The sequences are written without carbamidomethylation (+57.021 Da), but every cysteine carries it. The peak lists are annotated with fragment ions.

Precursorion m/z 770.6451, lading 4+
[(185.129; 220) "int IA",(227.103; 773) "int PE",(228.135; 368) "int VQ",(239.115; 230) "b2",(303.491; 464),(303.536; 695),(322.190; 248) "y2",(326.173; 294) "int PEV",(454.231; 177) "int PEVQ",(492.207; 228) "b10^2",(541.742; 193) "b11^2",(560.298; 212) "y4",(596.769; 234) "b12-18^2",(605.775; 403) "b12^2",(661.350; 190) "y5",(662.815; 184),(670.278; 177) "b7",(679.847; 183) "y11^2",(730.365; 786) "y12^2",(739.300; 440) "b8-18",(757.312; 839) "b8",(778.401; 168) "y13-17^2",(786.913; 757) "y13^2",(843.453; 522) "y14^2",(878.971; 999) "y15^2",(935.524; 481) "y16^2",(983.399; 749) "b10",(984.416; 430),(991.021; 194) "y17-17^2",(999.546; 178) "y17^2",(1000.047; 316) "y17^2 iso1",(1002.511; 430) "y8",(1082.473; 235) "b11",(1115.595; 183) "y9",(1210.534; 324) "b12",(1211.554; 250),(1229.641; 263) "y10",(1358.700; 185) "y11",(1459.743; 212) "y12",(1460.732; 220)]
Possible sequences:
- THASDTGSPEVQIAILTENINNLTTHFR [very high, 99%]
Formula: C132H211N39O46
Monoisotopic mass: 3078.5370 Da
Precursor mass error: +4.6 ppm
Bonds covered: 17 of 27
Protein match: Small ribosomal subunit protein uS15 (rpsO, A0ABT6TJP5)
Position in protein: 17-44
Measured neutral mass: 3078.551 Da

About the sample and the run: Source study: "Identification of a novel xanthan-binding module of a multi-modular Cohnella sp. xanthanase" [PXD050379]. Taxon: Cohnella sp. Culture supernatants in LDS buffer, short NuPAGE run, in-gel trypsin digestion; nanoLC C18 110 min gradient on Q Exactive HF-X, positive DDA HCD; MaxQuant LFQ. Recorded for this sample: strain: 56 VKM B-36720; genome: JAZDQE000000000; material: culture supernatant (secretome); extract: in-gel tryptic digest. Cleavage enzyme: trypsin. Ion dissociation was performed by HCD.